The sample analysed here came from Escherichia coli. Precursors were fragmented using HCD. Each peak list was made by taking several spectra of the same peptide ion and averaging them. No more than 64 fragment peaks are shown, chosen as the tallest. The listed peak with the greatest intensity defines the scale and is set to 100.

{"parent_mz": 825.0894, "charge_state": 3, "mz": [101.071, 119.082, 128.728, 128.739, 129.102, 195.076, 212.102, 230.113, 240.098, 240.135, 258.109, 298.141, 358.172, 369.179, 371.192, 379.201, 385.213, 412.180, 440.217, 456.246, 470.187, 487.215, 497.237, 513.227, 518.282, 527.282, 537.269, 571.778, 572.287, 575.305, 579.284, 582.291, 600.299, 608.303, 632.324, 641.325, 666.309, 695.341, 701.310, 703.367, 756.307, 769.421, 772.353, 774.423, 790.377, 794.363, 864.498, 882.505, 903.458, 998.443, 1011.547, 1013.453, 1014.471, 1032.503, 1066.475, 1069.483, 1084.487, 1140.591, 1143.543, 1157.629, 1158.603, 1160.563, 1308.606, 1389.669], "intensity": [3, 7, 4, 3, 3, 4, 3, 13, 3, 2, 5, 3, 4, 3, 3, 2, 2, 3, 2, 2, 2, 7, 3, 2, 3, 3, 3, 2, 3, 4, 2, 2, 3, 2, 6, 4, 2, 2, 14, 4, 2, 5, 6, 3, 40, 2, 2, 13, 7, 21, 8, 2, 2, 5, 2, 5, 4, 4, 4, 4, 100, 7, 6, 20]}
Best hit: AGM(ox)VAGVIVNRTQQEIPNAETMK (0.90)
Formula: C103H177N31O35S2 | Explained intensity: 29% | Cleavages seen: 7 of 22 | From protein: Uridine phosphorylase (udp, P12758) | Location: 213-235
Matched peaks:
mz,ion
101.071,a(2)
129.102,y(1)-18
212.102,b(3)-64
358.172,int. TQQ
371.192,int. QEI
379.201,y(3)
412.180,int. PNAE
487.215,int. TQQE
513.227,int. PNAET
571.778,y(10)-18^2
572.287,y(10)-18^2+i
579.284,y(5)
695.341,y(12)^2
790.377,y(7)
864.498,b(10)-64
903.458,y(8)
1032.503,y(9)
1143.543,y(10)-17
1160.563,y(10)
1389.669,y(12)